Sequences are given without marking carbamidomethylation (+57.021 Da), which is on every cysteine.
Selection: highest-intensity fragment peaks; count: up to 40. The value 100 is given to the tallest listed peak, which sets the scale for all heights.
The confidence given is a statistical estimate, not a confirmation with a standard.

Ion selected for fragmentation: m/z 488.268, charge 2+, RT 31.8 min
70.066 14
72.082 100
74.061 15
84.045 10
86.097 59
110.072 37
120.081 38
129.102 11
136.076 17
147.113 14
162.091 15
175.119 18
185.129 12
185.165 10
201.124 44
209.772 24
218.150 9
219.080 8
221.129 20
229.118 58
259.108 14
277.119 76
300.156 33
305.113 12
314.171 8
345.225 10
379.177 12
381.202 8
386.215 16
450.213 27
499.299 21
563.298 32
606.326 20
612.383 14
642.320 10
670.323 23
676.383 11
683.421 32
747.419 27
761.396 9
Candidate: VEALLAGM(ox)R (0.99)
Mods: oxidation on M8; Share of listed intensity explained: 56%; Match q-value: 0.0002; Protein: Tryptophan synthase alpha chain (trpA, P77960); Location: 192-200; Observed mass: 974.521 Da; Order not shown by the fragments: V1-E2, G7-M8
Peak annotations:
  72.082 imm V
  86.097 imm L/I
  229.118 b_2
  201.124 a_2
  300.156 b_3
  683.421 y_7-64
  563.298 y_5
  450.213 y_4
  747.419 y_7
  499.299 y_5-64
  175.119 y_1
  386.215 y_4-64
  612.383 y_6-64
  185.129 int AL
  379.177 y_3
  676.383 y_6
  84.045 imm E-18
  314.171 int EAL

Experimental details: Origin (species): Synechocystis sp. PCC 6803 substr. GT-I. Bead-beating lysis in 8 M urea/TEAB, DTT/CAA reduction-alkylation, Lys-C then trypsin digestion, C18 Sep-Pak cleanup; nanoLC on 50 cm C18 column, 90 min gradient, Q Exactive HF data-dependent Top 8 acquisition. Sample conditions: strain: PCC 6803 substrain GT-I; material: cells; medium: BG-11; setting: turbidostat photobioreactor, artificial day-night light regime, 7% CO2. Digestion of the proteins employed trypsin. Instrument: Q Exactive HF (fragmentation by HCD).